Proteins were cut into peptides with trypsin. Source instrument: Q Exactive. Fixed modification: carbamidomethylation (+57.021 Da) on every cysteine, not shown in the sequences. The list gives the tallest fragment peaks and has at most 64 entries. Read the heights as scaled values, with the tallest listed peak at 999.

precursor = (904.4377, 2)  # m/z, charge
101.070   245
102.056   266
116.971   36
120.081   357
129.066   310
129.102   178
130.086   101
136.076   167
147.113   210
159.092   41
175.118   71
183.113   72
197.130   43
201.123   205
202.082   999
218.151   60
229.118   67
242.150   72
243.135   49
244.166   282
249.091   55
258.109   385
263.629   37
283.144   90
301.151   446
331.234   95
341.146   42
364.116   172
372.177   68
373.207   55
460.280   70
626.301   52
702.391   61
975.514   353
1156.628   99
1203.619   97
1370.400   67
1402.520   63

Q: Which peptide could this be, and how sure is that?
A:
* GAEVTM(+15.99)DISADLEELAK - 0.99

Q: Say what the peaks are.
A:
y1 +K	147.11
y2 +A	218.15
y3 +L	331.23
y4 +E	460.28
y6 +LE	702.39
y9 +SAD	975.51
y11 +DI	1203.62
b2 +GA	129.07
b3 +E	258.11
y1-H2O	129.10
y1-NH3	130.09
y2-NH3	201.12
a2	101.07
internal TM(+15.99)D	364.12
internal LEE	372.18
E immonium	102.06

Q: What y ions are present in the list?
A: y1, y2, y3, y4, y6, y9 and y11.

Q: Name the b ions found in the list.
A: b2 and b3.